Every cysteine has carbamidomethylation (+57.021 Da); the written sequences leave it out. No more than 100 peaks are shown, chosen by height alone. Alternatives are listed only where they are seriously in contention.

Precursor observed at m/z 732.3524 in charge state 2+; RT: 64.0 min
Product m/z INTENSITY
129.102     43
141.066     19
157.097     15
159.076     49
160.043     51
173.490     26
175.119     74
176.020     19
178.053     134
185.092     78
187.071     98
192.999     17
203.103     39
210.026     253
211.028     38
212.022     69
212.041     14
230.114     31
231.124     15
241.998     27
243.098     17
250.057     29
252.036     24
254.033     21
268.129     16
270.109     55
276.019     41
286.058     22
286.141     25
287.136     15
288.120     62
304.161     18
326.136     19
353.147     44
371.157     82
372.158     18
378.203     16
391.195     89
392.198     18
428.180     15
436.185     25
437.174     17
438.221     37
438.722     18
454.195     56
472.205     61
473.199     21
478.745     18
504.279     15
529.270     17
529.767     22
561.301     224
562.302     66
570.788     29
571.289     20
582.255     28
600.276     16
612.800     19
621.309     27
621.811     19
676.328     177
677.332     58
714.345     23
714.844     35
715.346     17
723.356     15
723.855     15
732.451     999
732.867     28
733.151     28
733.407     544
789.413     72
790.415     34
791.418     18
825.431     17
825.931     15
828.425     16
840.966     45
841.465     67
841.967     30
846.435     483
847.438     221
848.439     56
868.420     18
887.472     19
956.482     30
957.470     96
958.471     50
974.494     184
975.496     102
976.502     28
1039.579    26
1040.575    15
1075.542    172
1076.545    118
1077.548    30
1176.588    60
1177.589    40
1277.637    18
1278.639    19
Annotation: y1 (175.119), y2 (304.161), y4 (504.279), y5 (561.301), y6 (676.328), y12 (1277.637), y2-17 (287.136), b9-17^2 (472.205), prec-18^2 (723.356), y5 isotope (562.302), y6 isotope (677.332), prec-18^2 isotope (723.855), y12 isotope (1278.639)
Best hit: WLGKGMDDGSLER (good, 90%)
Error: +1.9 ppm; Intensity explained: 12%; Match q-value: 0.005; Source protein: DENN domain-containing protein 5A (Dennd5a, Q6PAL8); Organism: Mus musculus

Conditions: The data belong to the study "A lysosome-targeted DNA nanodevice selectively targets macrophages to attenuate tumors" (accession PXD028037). Species of origin: Mus musculus. The digest was prepared with trypsin. Data were collected with HCD fragmentation on Orbitrap Fusion Lumos.